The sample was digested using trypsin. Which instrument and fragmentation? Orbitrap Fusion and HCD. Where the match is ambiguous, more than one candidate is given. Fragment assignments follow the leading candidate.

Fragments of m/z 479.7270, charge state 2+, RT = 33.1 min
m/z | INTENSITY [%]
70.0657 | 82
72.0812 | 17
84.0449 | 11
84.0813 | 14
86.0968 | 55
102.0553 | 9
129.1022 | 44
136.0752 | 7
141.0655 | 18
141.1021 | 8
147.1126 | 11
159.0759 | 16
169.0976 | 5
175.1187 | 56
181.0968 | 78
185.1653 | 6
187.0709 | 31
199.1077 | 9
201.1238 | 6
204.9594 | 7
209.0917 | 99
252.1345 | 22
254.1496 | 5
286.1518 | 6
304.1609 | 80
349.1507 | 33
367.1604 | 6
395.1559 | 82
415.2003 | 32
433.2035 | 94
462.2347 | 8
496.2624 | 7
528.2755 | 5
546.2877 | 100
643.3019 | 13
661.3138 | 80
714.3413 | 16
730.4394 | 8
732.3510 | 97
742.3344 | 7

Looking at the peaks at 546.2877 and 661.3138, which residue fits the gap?
For a gap of 115.0261, the match is aspartate (D), with residue mass 115.0269.

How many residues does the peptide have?
Peptide length = 8 residues.

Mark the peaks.
y1 (175.12), y2 (304.16), y3 (433.20), y4 (546.29), y5 (661.31), y6 (732.35), y2-H2O (286.15), y4-H2O (528.28), y5-H2O (643.30), y6-H2O (714.34), b2-H2O (209.09), b4-H2O (395.16), a1 (102.06), a2 (199.11), PA-CO internal (141.10), AD-CO internal (159.08), PA internal (169.10), AD internal (187.07), immonium P (70.07), immonium E-H2O (84.04), immonium L/I (86.10)

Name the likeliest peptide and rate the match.
1. EPADLEER 99%